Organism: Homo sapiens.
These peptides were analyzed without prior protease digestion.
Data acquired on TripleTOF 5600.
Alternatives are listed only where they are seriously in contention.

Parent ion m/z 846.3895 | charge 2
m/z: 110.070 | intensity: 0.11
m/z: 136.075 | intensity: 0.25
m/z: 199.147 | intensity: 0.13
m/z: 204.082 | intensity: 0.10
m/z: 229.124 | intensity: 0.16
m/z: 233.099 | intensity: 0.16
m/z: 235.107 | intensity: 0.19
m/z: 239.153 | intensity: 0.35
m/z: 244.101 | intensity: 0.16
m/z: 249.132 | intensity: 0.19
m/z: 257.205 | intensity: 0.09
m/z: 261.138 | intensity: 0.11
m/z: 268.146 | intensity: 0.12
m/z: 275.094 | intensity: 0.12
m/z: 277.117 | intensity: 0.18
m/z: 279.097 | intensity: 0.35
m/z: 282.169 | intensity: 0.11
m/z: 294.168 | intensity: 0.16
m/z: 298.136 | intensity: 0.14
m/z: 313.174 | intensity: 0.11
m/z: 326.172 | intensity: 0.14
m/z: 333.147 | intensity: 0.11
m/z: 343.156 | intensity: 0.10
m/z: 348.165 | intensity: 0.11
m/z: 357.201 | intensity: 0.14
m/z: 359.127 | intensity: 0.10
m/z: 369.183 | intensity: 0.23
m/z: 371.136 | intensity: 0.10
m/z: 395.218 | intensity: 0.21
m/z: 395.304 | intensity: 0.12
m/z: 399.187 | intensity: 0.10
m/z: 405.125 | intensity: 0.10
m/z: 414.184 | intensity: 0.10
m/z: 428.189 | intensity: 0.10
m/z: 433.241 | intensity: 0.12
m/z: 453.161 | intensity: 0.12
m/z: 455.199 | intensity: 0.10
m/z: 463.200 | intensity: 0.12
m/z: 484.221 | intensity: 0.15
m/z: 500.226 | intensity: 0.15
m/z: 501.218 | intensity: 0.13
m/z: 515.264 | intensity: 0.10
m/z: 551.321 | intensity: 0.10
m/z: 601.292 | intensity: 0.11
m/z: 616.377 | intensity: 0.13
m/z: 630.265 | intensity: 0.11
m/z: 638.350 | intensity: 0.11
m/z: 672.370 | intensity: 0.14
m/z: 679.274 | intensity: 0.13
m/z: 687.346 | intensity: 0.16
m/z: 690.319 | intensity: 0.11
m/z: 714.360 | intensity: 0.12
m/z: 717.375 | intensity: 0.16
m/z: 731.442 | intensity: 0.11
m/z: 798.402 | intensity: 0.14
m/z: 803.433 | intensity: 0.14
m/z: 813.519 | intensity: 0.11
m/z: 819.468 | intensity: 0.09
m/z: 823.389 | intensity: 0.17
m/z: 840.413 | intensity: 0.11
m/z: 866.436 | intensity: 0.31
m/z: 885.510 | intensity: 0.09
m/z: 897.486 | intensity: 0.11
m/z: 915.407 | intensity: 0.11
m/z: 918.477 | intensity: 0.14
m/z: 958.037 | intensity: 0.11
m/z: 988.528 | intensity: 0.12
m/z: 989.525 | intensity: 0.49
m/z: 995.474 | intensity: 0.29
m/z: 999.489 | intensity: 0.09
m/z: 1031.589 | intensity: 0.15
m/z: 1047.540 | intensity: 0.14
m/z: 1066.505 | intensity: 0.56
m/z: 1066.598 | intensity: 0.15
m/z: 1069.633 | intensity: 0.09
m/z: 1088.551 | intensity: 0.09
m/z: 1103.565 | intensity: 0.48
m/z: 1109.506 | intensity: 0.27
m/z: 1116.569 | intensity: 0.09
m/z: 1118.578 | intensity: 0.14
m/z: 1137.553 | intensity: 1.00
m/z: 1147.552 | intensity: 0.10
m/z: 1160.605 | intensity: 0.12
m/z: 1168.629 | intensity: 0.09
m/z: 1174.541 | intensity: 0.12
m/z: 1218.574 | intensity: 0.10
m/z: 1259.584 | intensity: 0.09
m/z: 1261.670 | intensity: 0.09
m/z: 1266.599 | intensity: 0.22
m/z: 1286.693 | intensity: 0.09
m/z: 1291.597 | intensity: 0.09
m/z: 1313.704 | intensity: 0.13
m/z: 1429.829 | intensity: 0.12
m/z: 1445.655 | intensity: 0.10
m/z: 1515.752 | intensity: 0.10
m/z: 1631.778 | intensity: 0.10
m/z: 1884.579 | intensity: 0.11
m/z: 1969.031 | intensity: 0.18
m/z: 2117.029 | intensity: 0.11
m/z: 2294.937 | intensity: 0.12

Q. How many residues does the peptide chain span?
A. Residue count: 14.

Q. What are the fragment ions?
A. y10 at 1137.55; y9 at 1066.51; b2 at 279.10; y7 at 866.44; y8 at 995.47; Imm-Y at 136.08; y11 at 1266.60; y3 at 395.22; b6-H2O at 679.27; internal EDN at 359.13

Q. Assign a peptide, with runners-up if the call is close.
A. {"YDFEAAEDNELTFK": "90%"}

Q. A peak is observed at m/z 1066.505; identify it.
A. You are looking at y9 at m/z 1066.505, which corresponds to the last 9 residues (AEDNELTFK), charge 1+.

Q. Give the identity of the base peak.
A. That's y10 at m/z 1137.553, in other words the last 10 residues (AAEDNELTFK), charge 1+.